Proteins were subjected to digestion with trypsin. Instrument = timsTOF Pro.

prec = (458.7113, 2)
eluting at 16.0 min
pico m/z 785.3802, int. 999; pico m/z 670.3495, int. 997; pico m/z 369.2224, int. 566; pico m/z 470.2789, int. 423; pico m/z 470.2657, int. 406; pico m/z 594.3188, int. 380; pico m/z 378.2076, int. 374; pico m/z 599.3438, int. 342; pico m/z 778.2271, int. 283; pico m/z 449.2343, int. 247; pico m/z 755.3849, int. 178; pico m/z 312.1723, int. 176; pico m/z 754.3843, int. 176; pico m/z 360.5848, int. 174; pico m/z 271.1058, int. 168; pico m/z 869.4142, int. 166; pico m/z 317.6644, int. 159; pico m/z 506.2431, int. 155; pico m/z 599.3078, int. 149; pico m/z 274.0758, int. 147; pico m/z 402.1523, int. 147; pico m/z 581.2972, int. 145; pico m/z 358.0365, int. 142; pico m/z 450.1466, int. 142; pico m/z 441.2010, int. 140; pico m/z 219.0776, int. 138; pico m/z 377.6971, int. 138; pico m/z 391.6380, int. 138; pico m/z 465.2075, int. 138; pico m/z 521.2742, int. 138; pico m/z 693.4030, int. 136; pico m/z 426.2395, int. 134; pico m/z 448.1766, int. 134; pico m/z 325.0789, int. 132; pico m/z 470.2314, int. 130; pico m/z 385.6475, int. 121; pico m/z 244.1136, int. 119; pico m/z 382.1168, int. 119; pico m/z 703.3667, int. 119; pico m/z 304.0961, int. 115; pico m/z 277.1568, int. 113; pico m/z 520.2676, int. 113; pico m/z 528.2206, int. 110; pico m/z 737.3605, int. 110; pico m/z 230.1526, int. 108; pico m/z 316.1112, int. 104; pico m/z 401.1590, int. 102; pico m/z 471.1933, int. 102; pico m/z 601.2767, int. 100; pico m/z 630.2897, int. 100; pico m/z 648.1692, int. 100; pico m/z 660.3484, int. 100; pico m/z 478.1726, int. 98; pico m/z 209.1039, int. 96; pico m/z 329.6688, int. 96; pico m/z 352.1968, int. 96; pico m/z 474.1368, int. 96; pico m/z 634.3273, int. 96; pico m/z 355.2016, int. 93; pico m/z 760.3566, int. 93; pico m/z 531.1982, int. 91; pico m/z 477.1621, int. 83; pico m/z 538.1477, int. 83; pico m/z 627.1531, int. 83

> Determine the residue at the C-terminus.
That is arginine (R).

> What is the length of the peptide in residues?
Residue count: 8.

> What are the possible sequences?
MDAETPPR
Confidence: 99%

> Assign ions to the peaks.
219.08 is a2 | 316.11 is int DAE | 352.20 is y3-17 | 369.22 is y3 | 470.27 is y4 | 581.30 is y5-18 | 599.31 is y5 | 670.35 is y6 | 785.38 is y7